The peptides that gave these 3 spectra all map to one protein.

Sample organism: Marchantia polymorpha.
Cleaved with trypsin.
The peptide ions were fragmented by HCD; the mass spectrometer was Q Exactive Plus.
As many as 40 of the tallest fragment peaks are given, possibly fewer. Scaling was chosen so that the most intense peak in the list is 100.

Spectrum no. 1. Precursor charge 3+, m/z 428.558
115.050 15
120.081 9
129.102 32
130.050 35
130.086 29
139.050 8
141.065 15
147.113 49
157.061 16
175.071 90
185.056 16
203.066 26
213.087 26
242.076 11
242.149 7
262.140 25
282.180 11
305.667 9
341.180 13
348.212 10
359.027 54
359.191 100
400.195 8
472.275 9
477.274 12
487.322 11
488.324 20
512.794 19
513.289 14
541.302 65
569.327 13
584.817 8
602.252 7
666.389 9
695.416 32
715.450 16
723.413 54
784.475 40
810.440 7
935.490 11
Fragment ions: 147.113 is y1; 262.140 is y2; 359.191 is y3; 472.275 is y4; 569.327 is y5; 477.274 is y8++; 512.794 is y9++; 541.302 is y10++; 584.817 is y11++; 203.066 is b2; 602.252 is b6; 129.102 is y1-H2O; 130.086 is y1-NH3; 341.180 is y3-H2O; 185.056 is b2-H2O; 242.076 is b3-H2O; 175.071 is a2; 213.087 is int PD; 400.195 is int GADR
Peptide: DSGADRLPLPDK (prob. 99%)

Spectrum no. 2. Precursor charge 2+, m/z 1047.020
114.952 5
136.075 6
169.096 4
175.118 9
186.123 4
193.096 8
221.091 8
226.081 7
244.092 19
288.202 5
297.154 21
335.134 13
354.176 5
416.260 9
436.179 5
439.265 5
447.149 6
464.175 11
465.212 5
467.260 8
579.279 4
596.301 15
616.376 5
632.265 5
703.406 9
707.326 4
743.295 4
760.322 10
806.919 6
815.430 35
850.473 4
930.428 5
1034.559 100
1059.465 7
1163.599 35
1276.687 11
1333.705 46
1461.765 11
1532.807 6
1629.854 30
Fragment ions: 175.118 is y1; 288.202 is y2; 416.260 is y3; 616.376 is y5; 703.406 is y6; 850.473 is y7; 1034.559 is y9; 1163.599 is y10; 1276.687 is y11; 1333.705 is y12; 1461.765 is y13; 1532.807 is y14; 1629.854 is y15; 815.430 is y15++; 221.091 is b2; 335.134 is b3; 464.175 is b4; 632.265 is b6; 760.322 is b7; 930.428 is b9; 1059.465 is b10; 806.919 is y15-NH3++; 447.149 is b4-NH3; 743.295 is b7-NH3; 193.096 is a2; 436.179 is a4; 169.096 is int PA; 226.081 is int NE-H2O; 244.092 is int NE; 297.154 is int PAQ; 354.176 is int PAQG; 467.260 is int PAQGL; 596.301 is int PAQGLE; 136.075 is Y immonium
Peptide: GYNEPAQGLEPSFSSIQLR (prob. 99%)

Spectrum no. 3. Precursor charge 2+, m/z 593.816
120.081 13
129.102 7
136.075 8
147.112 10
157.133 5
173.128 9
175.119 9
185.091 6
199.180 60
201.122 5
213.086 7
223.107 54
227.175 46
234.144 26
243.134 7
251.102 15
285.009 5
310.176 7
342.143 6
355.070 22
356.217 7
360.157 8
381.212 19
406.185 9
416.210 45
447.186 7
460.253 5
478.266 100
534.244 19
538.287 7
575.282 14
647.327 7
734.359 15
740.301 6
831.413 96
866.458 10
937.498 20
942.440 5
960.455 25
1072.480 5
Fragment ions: 175.119 is y1; 406.185 is y3; 534.244 is y4; 647.327 is y5; 734.359 is y6; 831.413 is y7; 416.210 is y7++; 960.455 is y8; 227.175 is b2; 356.217 is b3; 942.440 is y8-H2O; 199.180 is a2; 173.128 is int SL-CO; 185.091 is int PS; 201.122 is int SL; 243.134 is int LE
Peptide: LLEPSLQC[Carbamidomethyl]AR (prob. 99%)

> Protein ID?
GED domain-containing protein (AXG93_2415s1640, A0A176VWB4).

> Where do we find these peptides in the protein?
LLEPSLQCAR (50-59), DSGADRLPLPDK (158-169), GYNEPAQGLEPSFSSIQLR (239-257).

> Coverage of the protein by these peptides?
Coverage by residue: 41 of 466 (9%).